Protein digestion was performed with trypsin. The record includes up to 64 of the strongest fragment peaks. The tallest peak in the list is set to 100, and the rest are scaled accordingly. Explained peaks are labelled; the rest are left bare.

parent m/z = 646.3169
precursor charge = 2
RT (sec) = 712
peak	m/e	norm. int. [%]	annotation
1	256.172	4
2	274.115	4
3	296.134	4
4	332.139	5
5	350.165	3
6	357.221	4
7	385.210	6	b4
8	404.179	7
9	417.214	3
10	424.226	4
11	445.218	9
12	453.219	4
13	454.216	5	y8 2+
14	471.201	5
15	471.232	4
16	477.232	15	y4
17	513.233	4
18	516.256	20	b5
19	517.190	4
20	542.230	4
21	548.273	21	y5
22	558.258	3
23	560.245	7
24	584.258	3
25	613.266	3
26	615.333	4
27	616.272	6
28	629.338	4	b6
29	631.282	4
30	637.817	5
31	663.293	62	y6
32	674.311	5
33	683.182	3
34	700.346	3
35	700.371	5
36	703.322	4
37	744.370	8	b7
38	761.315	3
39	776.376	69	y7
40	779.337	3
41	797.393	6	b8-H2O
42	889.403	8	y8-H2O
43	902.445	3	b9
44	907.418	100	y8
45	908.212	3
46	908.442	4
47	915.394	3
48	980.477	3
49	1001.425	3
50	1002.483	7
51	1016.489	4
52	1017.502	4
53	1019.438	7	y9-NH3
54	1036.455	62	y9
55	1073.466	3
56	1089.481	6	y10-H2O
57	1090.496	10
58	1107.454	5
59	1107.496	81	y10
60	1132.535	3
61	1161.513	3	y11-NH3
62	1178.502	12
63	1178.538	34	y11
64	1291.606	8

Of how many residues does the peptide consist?
Length: 12 residues.

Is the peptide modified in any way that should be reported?
No.

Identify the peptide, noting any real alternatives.
LAAEMLDASENK (99%)

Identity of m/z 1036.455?
The annotation at m/z 1036.455 is y9, which stands for the last 9 residues (EMLDASENK), charge 1+.